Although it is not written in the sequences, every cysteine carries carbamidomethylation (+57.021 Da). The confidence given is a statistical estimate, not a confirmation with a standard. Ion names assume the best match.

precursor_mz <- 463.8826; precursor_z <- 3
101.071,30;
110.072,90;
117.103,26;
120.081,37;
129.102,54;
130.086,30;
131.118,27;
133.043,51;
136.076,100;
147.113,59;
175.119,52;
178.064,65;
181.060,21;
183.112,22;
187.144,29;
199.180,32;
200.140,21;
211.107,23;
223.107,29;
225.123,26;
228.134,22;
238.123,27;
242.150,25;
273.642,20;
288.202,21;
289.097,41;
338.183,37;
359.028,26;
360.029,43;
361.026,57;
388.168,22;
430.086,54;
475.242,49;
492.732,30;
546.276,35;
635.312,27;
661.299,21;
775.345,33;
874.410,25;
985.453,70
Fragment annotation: 175.119 is y1; 338.183 is y2; 475.242 is y3; 238.123 is y3^2; 546.276 is y4; 273.642 is y4^2; 661.299 is y5; 775.345 is y6; 874.410 is y7; 289.097 is b2; 388.168 is b3; 985.453 is y8-NH3; 492.732 is y8-H2O^2; 133.043 is a1; 200.140 is int. QV-CO; 228.134 is int. QV; 101.071 is imm Q; 110.072 is imm H; 136.076 is imm Y
Sequence: CQVQVNDAHYR
Match confidence: 99%
Next best: none found
Molecular formula: C57H88N20O19S; Intensity explained: 51%; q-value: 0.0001; Species: Danio rerio; Neutral mass: 1388.626 Da

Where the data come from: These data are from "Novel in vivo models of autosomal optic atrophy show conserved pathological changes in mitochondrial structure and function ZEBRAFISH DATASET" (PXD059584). The sample material stems from Danio rerio. Proteolysis: trypsin. The mass spectrometer was Q Exactive. The software merged each recognised isotope cluster into one peak at charge 1.